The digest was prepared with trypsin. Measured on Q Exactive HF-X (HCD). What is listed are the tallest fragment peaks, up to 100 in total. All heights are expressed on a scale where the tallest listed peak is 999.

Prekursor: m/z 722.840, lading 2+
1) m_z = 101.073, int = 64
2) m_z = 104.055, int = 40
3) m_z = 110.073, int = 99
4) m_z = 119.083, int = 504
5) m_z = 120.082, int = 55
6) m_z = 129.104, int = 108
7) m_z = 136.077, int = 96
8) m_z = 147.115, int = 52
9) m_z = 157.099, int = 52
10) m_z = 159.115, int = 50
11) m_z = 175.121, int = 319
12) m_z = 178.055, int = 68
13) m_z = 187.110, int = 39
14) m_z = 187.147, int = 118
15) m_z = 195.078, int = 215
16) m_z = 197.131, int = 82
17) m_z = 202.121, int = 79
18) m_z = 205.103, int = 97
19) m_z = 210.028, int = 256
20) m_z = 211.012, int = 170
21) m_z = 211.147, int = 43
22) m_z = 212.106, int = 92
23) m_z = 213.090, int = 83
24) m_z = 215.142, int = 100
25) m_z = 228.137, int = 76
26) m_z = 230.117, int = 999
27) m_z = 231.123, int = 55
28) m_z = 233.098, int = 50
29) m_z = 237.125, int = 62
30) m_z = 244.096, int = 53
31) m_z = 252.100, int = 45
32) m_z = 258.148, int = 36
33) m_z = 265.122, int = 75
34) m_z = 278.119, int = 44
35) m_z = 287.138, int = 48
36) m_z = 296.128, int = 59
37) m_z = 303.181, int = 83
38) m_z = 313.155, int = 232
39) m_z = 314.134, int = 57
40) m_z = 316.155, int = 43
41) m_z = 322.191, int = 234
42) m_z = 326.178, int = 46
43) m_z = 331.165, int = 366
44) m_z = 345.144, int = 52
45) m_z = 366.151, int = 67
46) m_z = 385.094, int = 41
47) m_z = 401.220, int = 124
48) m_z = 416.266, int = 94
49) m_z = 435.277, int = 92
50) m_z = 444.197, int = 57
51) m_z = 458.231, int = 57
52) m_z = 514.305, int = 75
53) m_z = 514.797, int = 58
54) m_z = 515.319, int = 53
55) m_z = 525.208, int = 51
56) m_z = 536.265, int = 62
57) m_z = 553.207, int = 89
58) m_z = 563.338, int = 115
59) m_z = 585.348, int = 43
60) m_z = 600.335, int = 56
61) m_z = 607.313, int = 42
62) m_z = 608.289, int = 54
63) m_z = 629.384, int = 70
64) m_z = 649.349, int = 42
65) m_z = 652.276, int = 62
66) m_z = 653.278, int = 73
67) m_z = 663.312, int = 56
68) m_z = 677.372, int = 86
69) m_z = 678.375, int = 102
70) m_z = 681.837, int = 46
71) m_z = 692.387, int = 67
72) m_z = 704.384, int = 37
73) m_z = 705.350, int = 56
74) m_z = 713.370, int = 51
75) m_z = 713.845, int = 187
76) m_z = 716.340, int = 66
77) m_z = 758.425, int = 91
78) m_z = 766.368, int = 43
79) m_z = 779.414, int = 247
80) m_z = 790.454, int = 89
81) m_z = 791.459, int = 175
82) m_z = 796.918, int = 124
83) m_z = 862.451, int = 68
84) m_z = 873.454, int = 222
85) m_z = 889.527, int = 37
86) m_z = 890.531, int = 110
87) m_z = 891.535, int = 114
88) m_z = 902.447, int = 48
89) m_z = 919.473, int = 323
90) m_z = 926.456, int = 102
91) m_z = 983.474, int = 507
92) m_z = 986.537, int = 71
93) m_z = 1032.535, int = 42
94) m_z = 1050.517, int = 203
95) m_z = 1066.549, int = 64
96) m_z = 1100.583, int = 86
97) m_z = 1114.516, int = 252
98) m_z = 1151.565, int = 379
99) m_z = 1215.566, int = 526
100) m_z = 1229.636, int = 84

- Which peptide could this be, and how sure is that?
  TQTMGM(+15.99)SEQIFR (0.99)

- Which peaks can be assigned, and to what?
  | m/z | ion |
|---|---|
| 101.07 | Imm-Q |
| 104.06 | Imm-M |
| 120.08 | Imm-F |
| 175.12 | y1 |
| 202.12 | a2 |
| 212.11 | b2-H2O |
| 213.09 | b2-NH3 |
| 230.12 | b2 |
| 313.16 | b3-H2O |
| 322.19 | y2 |
| 331.17 | b3 |
| 345.14 | int. SEQ |
| 435.28 | y3 |
| 444.20 | b4-H2O |
| 458.23 | int. SEQI |
| 563.34 | y4 |
| 608.29 | y10^2 |
| 663.31 | y11-H2O^2 |
| 692.39 | y5 |
| 779.41 | y6 |
| 862.45 | y7-CH4SO |
| 919.47 | y8-CH4SO |
| 926.46 | y7 |
| 983.47 | y8 |
| 1050.52 | y9-CH4SO |
| 1114.52 | y9 |
| 1151.57 | y10-CH4SO |
| 1215.57 | y10 |
Another precursor seems to contribute: DENGHVIYLPER, 2+, precursor 721.37. Ions: y3 401.22, y4 514.31, b5 553.21, b6 652.28, y5 677.37, y6 790.45, y7 889.53